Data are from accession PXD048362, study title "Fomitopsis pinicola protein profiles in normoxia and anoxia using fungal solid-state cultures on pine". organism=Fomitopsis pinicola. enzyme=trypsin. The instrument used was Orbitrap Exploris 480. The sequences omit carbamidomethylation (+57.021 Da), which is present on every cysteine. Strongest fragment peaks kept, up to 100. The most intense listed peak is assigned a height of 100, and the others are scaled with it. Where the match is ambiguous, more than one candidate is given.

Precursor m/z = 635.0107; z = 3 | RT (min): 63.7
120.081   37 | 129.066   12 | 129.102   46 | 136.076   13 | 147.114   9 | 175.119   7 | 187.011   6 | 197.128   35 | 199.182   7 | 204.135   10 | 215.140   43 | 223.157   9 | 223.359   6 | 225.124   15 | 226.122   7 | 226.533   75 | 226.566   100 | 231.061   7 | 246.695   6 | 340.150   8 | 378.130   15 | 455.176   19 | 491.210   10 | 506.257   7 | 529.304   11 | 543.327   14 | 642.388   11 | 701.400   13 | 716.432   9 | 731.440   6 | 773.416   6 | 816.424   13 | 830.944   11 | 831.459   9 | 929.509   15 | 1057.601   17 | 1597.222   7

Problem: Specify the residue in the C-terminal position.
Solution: K, lysine.

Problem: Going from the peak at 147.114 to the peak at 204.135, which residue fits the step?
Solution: The difference is 57.021, which corresponds to glycine (G), residue mass 57.021.

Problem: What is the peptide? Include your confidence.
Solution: EIDDFLIKLDGTPNKGK
Chance of being right: 99%
Other possibilities: -

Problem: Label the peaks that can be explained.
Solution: 120.08 F immonium, 129.10 y(1)-H2O+, 147.11 y(1)+, 204.14 y(2)+, 215.14 a(2)+, 225.12 b(2)-H2O+, 340.15 b(3)-H2O+, 378.13 int(DDF), 455.18 b(4)-H2O+, 529.30 y(10)++, 543.33 y(5)+, 642.39 y(12)++, 701.40 y(7)+, 816.42 y(8)+, 830.94 y(15)++, 929.51 y(9)+, 1057.60 y(10)+

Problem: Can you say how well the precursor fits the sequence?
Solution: Calculated m/z 635.0106 implies an error of +0.2 ppm.

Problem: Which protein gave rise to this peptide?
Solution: phosphopyruvate hydratase (DAEQUDRAFT_722048, A0A165TH39, Daedalea quercina), residues 89 to 105; the same sequence is also encoded elsewhere (other genes: 1).

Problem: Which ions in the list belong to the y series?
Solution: y1, y2, y5, y7, y8, y9, y10, y12 and y15.